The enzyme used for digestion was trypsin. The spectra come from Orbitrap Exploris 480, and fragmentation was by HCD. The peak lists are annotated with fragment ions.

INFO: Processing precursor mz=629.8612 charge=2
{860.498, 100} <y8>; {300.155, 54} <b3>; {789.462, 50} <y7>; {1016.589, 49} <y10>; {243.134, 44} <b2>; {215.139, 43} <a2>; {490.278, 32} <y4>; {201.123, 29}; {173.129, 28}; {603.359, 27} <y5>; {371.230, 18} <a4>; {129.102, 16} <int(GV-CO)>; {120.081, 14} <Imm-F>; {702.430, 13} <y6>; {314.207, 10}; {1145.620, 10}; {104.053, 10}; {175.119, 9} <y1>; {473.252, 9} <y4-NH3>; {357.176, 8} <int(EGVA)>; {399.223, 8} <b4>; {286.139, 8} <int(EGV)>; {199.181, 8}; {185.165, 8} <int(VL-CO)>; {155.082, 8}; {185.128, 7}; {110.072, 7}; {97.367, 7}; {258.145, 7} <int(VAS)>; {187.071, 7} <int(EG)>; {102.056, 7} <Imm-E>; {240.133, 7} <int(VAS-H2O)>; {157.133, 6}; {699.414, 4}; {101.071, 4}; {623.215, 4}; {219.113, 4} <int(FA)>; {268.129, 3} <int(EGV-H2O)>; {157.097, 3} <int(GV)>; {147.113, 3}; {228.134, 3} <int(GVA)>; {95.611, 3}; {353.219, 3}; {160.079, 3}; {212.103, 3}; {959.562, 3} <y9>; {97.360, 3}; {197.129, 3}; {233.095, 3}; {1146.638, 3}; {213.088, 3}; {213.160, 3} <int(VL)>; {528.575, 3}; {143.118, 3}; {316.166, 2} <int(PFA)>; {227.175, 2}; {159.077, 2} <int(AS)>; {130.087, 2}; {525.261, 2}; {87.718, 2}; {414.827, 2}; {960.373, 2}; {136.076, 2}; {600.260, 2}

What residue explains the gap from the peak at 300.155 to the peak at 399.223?
For a gap of 99.068, the match is valine (V), with residue mass 99.068.

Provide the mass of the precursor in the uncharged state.
Computed: 1257.708 Da. Method: (m/z − 1.00728) × 2.

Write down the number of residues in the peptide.
It contains 12 residues.

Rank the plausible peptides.
- IEGVASVLPFAR (prob. 99%)

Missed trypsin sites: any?
Missed cleavages: none.

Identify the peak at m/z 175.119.
m/z 175.119 is labelled y1, which refers to the last residue (R), charge 1+.

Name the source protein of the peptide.
Biotin carboxyl carrier protein / biotin carboxylase (Pden_0323, A1AYU3), residues 421 to 432.